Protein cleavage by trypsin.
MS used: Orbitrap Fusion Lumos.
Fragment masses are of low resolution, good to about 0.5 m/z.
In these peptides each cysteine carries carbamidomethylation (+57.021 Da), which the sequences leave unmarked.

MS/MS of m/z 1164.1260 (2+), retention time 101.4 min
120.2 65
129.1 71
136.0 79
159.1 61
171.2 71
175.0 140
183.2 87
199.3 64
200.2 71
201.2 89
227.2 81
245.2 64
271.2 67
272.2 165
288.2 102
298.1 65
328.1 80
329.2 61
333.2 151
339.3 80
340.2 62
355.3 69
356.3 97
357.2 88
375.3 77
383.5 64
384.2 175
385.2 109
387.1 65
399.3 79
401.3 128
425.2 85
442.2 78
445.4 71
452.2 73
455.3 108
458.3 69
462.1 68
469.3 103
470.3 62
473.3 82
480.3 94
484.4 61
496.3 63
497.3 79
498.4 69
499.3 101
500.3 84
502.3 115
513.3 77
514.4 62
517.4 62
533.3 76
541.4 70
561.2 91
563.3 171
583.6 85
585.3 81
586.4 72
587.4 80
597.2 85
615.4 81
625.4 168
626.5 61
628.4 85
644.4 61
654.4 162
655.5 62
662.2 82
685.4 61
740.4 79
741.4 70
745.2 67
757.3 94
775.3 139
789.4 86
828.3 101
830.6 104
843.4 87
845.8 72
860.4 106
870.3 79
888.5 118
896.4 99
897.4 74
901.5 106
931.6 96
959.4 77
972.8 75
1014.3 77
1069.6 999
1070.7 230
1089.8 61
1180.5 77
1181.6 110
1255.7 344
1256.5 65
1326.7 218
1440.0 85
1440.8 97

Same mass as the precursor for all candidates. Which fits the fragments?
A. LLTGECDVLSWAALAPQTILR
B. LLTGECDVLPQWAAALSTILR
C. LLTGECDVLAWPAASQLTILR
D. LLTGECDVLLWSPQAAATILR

C, that is, LLTGECDVLAWPAASQLTILR. Matching the b and y ions to the spectrum gives 12 for A, 13 for B, 19 for C and 14 for D.

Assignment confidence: 99%
Identified fragments:
159.1,immonium W
175.0,y1
199.3,a2
227.2,b2
271.2,y2-NH3
288.2,y2
328.1,b3
384.2,y3-NH3
385.2,b4
401.3,y3
484.4,y4-H2O
496.3,b5-H2O
502.3,y4
615.4,y5
628.4,y11^2+
789.4,b7
860.4,a8
870.3,b8-H2O
888.5,b8
901.5,y8
1069.6,y10
1070.7,y10 isotope
1255.7,y11
1256.5,y11 isotope
1326.7,y12